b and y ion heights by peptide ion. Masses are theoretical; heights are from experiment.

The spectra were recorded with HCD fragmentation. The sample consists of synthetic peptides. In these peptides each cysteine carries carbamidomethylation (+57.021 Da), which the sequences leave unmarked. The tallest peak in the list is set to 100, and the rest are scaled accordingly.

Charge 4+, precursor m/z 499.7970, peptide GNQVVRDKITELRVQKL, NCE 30
986.599	5.5 y8
897.490	3.4 b8
885.552	2.9 y7
769.395	3.7 b7
756.509	3.8 y6
671.906	2.5 y11²⁺
647.053	1.5 y16³⁺
622.362	13.1 b16³⁺
620.836	4.8 b11²⁺
614.393	1.9 y10²⁺
609.039	51.7 y15³⁺
579.664	5.6 b15³⁺
566.353	54.6 y14³⁺
550.345	16.7 y9²⁺
533.330	36.8 y13³⁺
505.791	5.3 b9²⁺
503.955	1.2 b13³⁺
500.307	100.0 y12³⁺
498.267	1.9 b5
493.803	26.5 y8²⁺
448.273	1.2 y11³⁺
443.279	1.5 y7²⁺
409.931	4.0 y10³⁺
399.199	2.1 b4
378.758	24.3 y6²⁺
322.216	2.1 y5²⁺
300.130	12.1 b3
260.197	5.8 y2
172.072	18.0 b2
132.102	14.7 y1

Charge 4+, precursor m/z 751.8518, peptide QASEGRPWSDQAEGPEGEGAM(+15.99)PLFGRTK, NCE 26
1003.468	6.1 y19²⁺
965.524	7.1 y8
959.447	12.4 y27³⁺
945.954	11.4 y18²⁺
935.768	48.8 y26³⁺
906.757	12.2 y25³⁺
881.925	39.9 y17²⁺
863.743	22.0 y24³⁺
846.406	56.9 y16²⁺
818.488	81.6 y7
781.885	100.0 y15²⁺
753.375	67.9 y14²⁺
704.848	11.3 y13²⁺
657.297	8.8 b12²⁺
640.327	34.8 y12²⁺
629.300	4.8 b6
611.816	9.3 y11²⁺
608.352	28.3 y5
564.607	2.9 y16³⁺
557.749	10.0 b10²⁺
547.295	23.2 y10²⁺
521.593	18.3 y15³⁺
502.585	31.2 y14³⁺
483.266	9.8 y8²⁺
461.283	16.3 y4
409.748	26.8 y7²⁺
287.135	3.9 b3
200.103	30.2 b2
147.113	2.8 y1

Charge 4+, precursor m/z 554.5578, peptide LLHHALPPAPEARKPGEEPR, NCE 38
812.426	5.9 y7
765.905	22.0 y14²⁺
717.378	100.0 y13²⁺
685.414	40.1 b6
684.331	13.5 y6
668.852	33.0 y12²⁺
633.333	94.8 y11²⁺
587.278	4.6 y5
584.807	19.8 y10²⁺
572.330	45.7 b5
520.286	30.0 y9²⁺
510.939	17.6 y14³⁺
501.293	9.2 b4
422.558	21.6 y11³⁺
401.214	7.0 y3
391.737	24.8 b7²⁺
364.234	14.2 b3
343.211	10.1 b6²⁺
286.669	4.6 b5²⁺
272.172	84.2 y2
251.150	3.1 b4²⁺
175.119	27.6 y1

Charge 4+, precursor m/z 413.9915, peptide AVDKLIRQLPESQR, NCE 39
924.562	6.6 b8
857.448	1.1 y7
796.504	5.8 b7
741.923	2.6 y12²⁺
684.410	2.3 y11²⁺
675.891	2.1 b12²⁺
620.362	8.2 y10²⁺
616.305	16.0 y5
563.820	5.9 y9²⁺
527.319	7.4 b5
519.327	3.2 b9²⁺
519.252	32.1 y4
507.278	1.2 y8²⁺
462.785	26.0 b8²⁺
414.235	5.2 b4
398.756	23.5 b7²⁺
390.210	100.0 y3
308.656	4.8 y5²⁺
303.178	19.9 y2
195.608	1.3 y3²⁺
175.119	56.9 y1
171.113	29.1 b2

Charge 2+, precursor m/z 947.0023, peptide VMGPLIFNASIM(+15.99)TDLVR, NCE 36
1395.730	19.4 y12
1282.646	89.6 y11
1135.578	52.0 y10
1021.535	38.1 y9
950.498	46.9 y8
863.466	17.1 y7
750.381	18.9 y6
603.346	26.2 y5
502.298	20.5 y4
498.274	26.1 b5
387.271	100.0 y3
385.190	7.2 b4
288.138	14.9 b3
274.187	11.7 y2
231.116	17.2 b2
175.119	62.7 y1

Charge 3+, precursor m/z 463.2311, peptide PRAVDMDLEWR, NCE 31
1027.488	0.7 b9
964.419	0.9 y7
898.445	4.2 b8
849.392	4.5 y6
785.361	64.0 b7
718.352	38.4 y5
670.334	13.0 b6
603.325	45.0 y4
539.294	100.0 b5
490.241	61.1 y3
424.267	13.5 b4
393.184	13.4 b7²⁺
361.198	71.4 y2
335.671	1.0 b6²⁺
325.198	5.7 b3
302.166	2.7 y4²⁺
270.150	29.7 b5²⁺
254.161	8.1 b2
212.637	1.6 b4²⁺
175.119	18.3 y1
163.103	0.4 b3²⁺

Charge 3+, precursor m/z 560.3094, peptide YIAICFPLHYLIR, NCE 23
1218.645	0.5 y9
1115.571	0.1 b9
1058.615	1.1 y8
911.546	3.3 y7
814.493	0.2 y6
768.375	0.1 b6
758.429	4.8 y12²⁺
701.887	100.0 y11²⁺
666.368	10.3 y10²⁺
621.307	0.2 b5
609.826	11.9 y9²⁺
564.350	0.7 y4
529.811	1.8 y8²⁺
461.276	0.5 b4
456.277	1.1 y7²⁺
401.287	0.3 y3
351.208	0.2 y5²⁺
348.192	3.6 b3
288.203	0.1 y2
277.155	13.2 b2
175.119	0.4 y1

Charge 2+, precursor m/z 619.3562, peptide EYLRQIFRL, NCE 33
950.509	30.5 b7
803.441	30.0 b6
690.357	16.8 b5
676.414	52.1 y5
562.298	22.4 b4
554.835	74.1 y8²⁺
553.809	100.0 b8²⁺
548.355	21.5 y4
473.303	7.8 y7²⁺
435.271	23.7 y3
416.761	7.6 y6²⁺
406.197	2.8 b3
402.224	2.0 b6²⁺
345.682	2.4 b5²⁺
293.113	29.2 b2
288.203	11.2 y2
132.102	6.2 y1

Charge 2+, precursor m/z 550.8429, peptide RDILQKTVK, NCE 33
954.573	36.9 b8
944.578	4.3 y8
855.505	30.1 b7
829.551	7.1 y7
754.457	100.0 b6
716.466	3.4 y6
626.362	81.8 b5
603.382	2.8 y5
498.303	40.6 b4
477.790	30.4 b8²⁺
475.324	7.1 y4
428.256	63.3 b7²⁺
385.219	13.0 b3
377.732	5.5 b6²⁺
347.229	32.0 y3
272.135	11.4 b2
246.181	45.5 y2
147.113	73.4 y1

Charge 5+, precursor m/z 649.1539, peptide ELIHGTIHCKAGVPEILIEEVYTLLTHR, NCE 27
1416.742	1.6 b13
1260.658	3.1 y10
1260.652	3.1 b11
1131.616	3.4 y9
1061.520	1.7 b9
1002.573	3.8 y8
991.552	2.0 y17²⁺
991.548	2.0 b18²⁺
935.006	13.7 b17²⁺
913.507	5.8 y15²⁺
903.505	15.6 y7
901.489	1.9 b8
878.464	39.2 b16²⁺
868.456	2.1 b23³⁺
864.980	8.9 y14²⁺
864.472	3.3 y22³⁺
821.922	42.8 b15²⁺
800.459	19.7 y13²⁺
781.091	1.8 y20³⁺
780.419	2.9 b21³⁺
764.430	2.9 b7
757.401	4.6 b14²⁺
747.396	5.1 b20³⁺
743.917	62.7 y12²⁺
740.441	17.1 y6
708.874	33.6 b13²⁺
704.382	4.3 b19³⁺
687.375	100.0 y11²⁺
661.370	4.1 y17³⁺
661.368	4.1 b18³⁺
659.340	2.5 b12²⁺
651.346	2.6 b6
642.363	9.3 y16³⁺
639.394	11.3 y5
630.833	68.1 y10²⁺
630.830	68.1 b11²⁺
623.673	18.7 b17³⁺
609.340	43.8 y15³⁺
595.311	1.6 b10²⁺
585.979	38.4 b16³⁺
576.989	10.1 y14³⁺
566.311	19.5 y9²⁺
550.298	1.5 b5
548.284	29.1 b15³⁺
533.975	5.0 y13³⁺
531.263	4.0 b9²⁺
526.310	18.9 y4
505.270	8.3 b14³⁺
501.790	9.6 y8²⁺
496.280	15.3 y12³⁺
493.277	3.0 b4
472.919	1.9 b13³⁺
458.586	12.6 y11³⁺
452.256	9.3 y7²⁺
451.248	1.0 b8²⁺
413.226	21.1 y3
370.724	5.2 y6²⁺
356.218	4.7 b3
320.200	2.6 y5²⁺
312.178	6.2 y2
263.658	1.9 y4²⁺
247.142	0.9 b4²⁺
243.134	13.4 b2
207.116	1.3 y3²⁺
175.119	5.3 y1

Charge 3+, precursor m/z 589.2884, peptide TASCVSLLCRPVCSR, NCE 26
832.905	5.6 y14²⁺
832.423	3.8 b8
797.387	100.0 y13²⁺
753.871	21.2 y12²⁺
673.855	33.5 y11²⁺
624.321	45.6 y10²⁺
618.303	2.3 y5
580.805	7.4 y9²⁺
524.263	5.7 y8²⁺
519.223	2.5 b5
467.721	4.7 y7²⁺
420.155	2.0 b4
260.124	2.8 b3
175.119	3.8 y1
173.092	26.8 b2

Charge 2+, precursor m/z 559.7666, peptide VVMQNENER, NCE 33
1019.457	8.8 y8
944.414	0.4 b8
920.389	100.0 y7
789.349	38.4 y6
661.290	43.7 y5
547.247	8.0 y4
510.232	1.6 y8²⁺
460.698	14.8 y7²⁺
418.204	7.2 y3
395.178	3.5 y6²⁺
330.185	2.2 b3
304.162	2.5 y2
199.144	41.0 b2
175.119	6.5 y1